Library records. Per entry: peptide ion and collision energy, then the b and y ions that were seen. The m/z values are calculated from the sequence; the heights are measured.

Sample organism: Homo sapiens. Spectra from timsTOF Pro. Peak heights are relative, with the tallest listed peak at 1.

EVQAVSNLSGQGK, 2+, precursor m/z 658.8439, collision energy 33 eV
(332.1928 0.391) "y3"
(357.1768 0.918) "b3"
(389.2143 0.845) "y4"
(428.2140 0.764) "b4"
(476.2463 0.918) "y5"
(527.2824 0.409) "b5"
(589.3304 0.500) "y6"
(614.3144 0.955) "b6"
(703.3734 0.636) "y7"
(790.4053 1.000) "y8"
(889.4738 0.736) "y9"
(928.4734 0.464) "b9"
(960.5109 0.400) "y10"
(1088.5695 0.609) "y11"

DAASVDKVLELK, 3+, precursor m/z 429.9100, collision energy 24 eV
(258.1085 0.796) "b3"
(260.1969 0.699) "y2"
(389.2395 0.543) "y3"
(422.7606 0.971) "y7(2+)"
(472.2948 0.796) "y8(2+)"
(502.3235 1.000) "y4"
(515.8108 0.708) "y9(2+)"
(551.3293 0.650) "y10(2+)"
(601.3920 0.787) "y5"
(729.4869 0.689) "y6"
(844.5139 0.602) "y7"

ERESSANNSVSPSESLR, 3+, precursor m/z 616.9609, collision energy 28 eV
(344.6848 0.986) "y6(2+)"
(387.6725 0.061) "b7(2+)"
(388.2009 0.803) "y7(2+)"
(444.6939 0.782) "b8(2+)"
(488.2100 0.422) "b9(2+)"
(502.2256 0.415) "b4"
(581.2602 0.640) "b11(2+)"
(589.2576 0.361) "b5"
(591.3097 0.463) "y5"
(660.2947 0.456) "b6"
(688.3624 0.742) "y6"
(774.3376 0.463) "b7"
(775.3945 1.000) "y7"
(874.4629 0.408) "y8"
(888.3806 0.442) "b8"
(961.4949 0.483) "y9"
(975.4126 0.633) "b9"
(1074.4811 0.326) "b10"
(1161.5131 0.211) "b11"

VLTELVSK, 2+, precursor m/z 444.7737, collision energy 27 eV
(213.1598 0.662) "b2"
(314.2074 1.000) "b3"
(333.2133 0.543) "y3"
(443.2500 0.596) "b4"
(446.2973 0.292) "y4"
(556.3341 0.523) "b5"
(575.3399 0.331) "y5"
(676.3876 0.404) "y6"
(789.4716 0.437) "y7"

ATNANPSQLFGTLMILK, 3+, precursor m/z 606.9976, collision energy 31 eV
(260.1969 0.358) "y2"
(472.2150 0.800) "b5"
(504.3214 0.989) "y4"
(569.2678 0.989) "b6"
(674.3889 0.189) "y12(2+)"
(718.4532 0.895) "y6"
(775.4746 1.000) "y7"
(784.3584 0.800) "b8"
(922.5430 0.895) "y8"
(1044.5109 0.095) "b10"

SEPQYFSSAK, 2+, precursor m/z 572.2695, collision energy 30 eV
(305.1819 0.478) "y3"
(392.2140 0.931) "y4"
(442.1932 0.617) "b4"
(539.2824 0.600) "y5"
(702.3457 0.496) "y6"
(830.4043 1.000) "y7"
(927.4570 0.705) "y8"

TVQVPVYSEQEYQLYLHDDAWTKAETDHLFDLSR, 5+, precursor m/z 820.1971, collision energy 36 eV
(201.1234 0.199) "b2"
(329.1819 1.000) "b3"
(375.2350 0.259) "y3"
(428.2504 0.228) "b4"
(444.2403 0.396) "y7(2+)"
(490.2620 0.189) "y4"
(501.7538 0.230) "y8(2+)"
(525.3031 0.117) "b5"
(624.3715 0.201) "b6"
(637.3304 0.444) "y5"
(652.3175 0.516) "y11(2+)"
(716.3650 0.216) "y12(2+)"
(750.4145 0.106) "y6"
(766.8888 0.249) "y13(2+)"
(787.4349 0.125) "b7"
(887.4734 0.264) "y7"
(895.4470 0.206) "y15(2+)"
(952.9605 0.230) "y16(2+)"
(1002.5003 0.108) "y8"
(1003.5095 0.233) "b9"
(1010.4740 0.228) "y17(2+)"
(1079.0034 0.050) "y18(2+)"
(1103.5480 0.134) "y9"
(1135.5454 0.247) "y19(2+)"
(1217.0771 0.249) "y20(2+)"
(1273.6191 0.283) "y21(2+)"
(1303.6277 0.194) "y11"
(1431.7227 0.163) "y12"

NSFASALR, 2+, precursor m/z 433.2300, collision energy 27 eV
(349.1506 0.244) "b3"
(359.2401 0.393) "y3"
(446.2722 1.000) "y4"
(507.2198 0.269) "b5"
(517.3093 0.970) "y5"
(664.3777 0.402) "y6"
(751.4097 0.363) "y7"

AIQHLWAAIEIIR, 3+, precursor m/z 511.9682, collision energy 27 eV
(288.2030 0.327) "y2"
(322.2105 0.532) "y5(2+)"
(401.2871 0.371) "y3"
(450.2459 0.609) "b4"
(530.3297 1.000) "y4"
(563.3300 0.431) "b5"
(643.4138 0.238) "y5"
(714.4509 0.367) "y6"
(749.4093 0.355) "b6"
(785.4880 0.363) "y7"
(820.4464 0.210) "b7"
(891.4835 0.141) "b8"
(971.5673 0.081) "y8"
(1084.6514 0.137) "y9"

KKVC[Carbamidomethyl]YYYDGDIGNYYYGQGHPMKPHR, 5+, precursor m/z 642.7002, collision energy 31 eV
(356.2656 0.844) "b3"
(383.2130 0.894) "y6(2+)"
(409.2306 0.291) "y3"
(480.2532 0.709) "y8(2+)"
(516.2963 0.220) "b4"
(537.3256 0.532) "y4"
(544.2825 0.575) "y9(2+)"
(572.7933 1.000) "y10(2+)"
(646.7844 0.560) "b10(2+)"
(654.3250 0.404) "y11(2+)"
(668.3661 0.553) "y5"
(679.3596 0.376) "b5"
(703.3265 0.546) "b11(2+)"
(735.8566 0.993) "y12(2+)"
(765.4188 0.688) "y6"
(788.8586 0.879) "b13(2+)"
(842.4229 0.518) "b6"
(870.3903 0.433) "b14(2+)"
(874.4097 0.575) "y14(2+)"
(902.4777 0.418) "y7"
(902.9205 0.794) "y15(2+)"
(959.4625 0.347) "y16(2+)"
(959.4992 0.369) "y8"
(1005.4863 0.411) "b7"

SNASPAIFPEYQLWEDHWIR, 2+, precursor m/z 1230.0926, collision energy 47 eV
(457.2041 0.940) "b5"
(611.3412 0.911) "y4"
(641.3253 0.343) "b7"
(726.3682 0.970) "y5"
(788.3937 0.627) "b8"
(855.4108 0.851) "y6"
(1154.5741 1.000) "y8"

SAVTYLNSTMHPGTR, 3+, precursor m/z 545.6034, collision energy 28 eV
(258.1448 0.261) "b3"
(333.1881 0.248) "y3"
(349.6738 0.628) "y6(2+)"
(359.1925 0.553) "b4"
(430.2408 1.000) "y4"
(443.7136 0.704) "y8(2+)"
(500.7351 0.841) "y9(2+)"
(522.2559 0.292) "b5"
(557.2771 0.381) "y10(2+)"
(567.2997 0.274) "y5"
(638.8088 0.752) "y11(2+)"
(680.3217 0.372) "b13(2+)"
(689.3326 0.407) "y12(2+)"
(698.3403 0.257) "y6"
(738.8668 0.305) "y13(2+)"
(799.3879 0.296) "y7"
(886.4200 0.469) "y8"
(1000.4629 0.279) "y9"
(1113.5470 0.248) "y10"

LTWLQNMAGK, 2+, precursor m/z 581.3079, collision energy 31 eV
(275.1714 0.385) "y3"
(401.2183 0.458) "b3"
(406.2119 0.404) "y4"
(514.3024 0.367) "b4"
(520.2548 0.512) "y5"
(642.3610 0.385) "b5"
(648.3134 1.000) "y6"
(756.4039 0.524) "b6"
(761.3975 0.976) "y7"
(887.4444 0.410) "b7"
(947.4767 0.657) "y8"
(1015.5030 0.054) "b9"
(1048.5244 0.554) "y9"

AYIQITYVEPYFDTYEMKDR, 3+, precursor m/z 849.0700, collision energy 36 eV
(235.1077 0.433) "b2"
(348.1918 0.803) "b3"
(418.2408 0.575) "y3"
(471.7211 0.897) "y7(2+)"
(476.2504 1.000) "b4"
(549.2814 0.504) "y4"
(589.3344 0.536) "b5"
(678.3239 0.441) "y5"
(684.3005 0.504) "y10(2+)"
(690.3821 0.882) "b6"
(732.8268 0.630) "y11(2+)"
(797.3481 0.488) "y12(2+)"
(841.3873 0.079) "y6"
(846.8823 0.590) "y13(2+)"
(853.4454 0.433) "b7"
(928.4140 0.465) "y14(2+)"
(942.4349 0.346) "y7"
(952.5139 0.339) "b8"
(978.9379 0.740) "y15(2+)"
(1035.4799 0.646) "y16(2+)"
(1057.4619 0.465) "y8"
(1099.5092 0.472) "y17(2+)"
(1156.0511 0.150) "y18(2+)"
(1186.0455 0.307) "b19(2+)"
(1204.5303 0.173) "y9"
(1464.6464 0.370) "y11"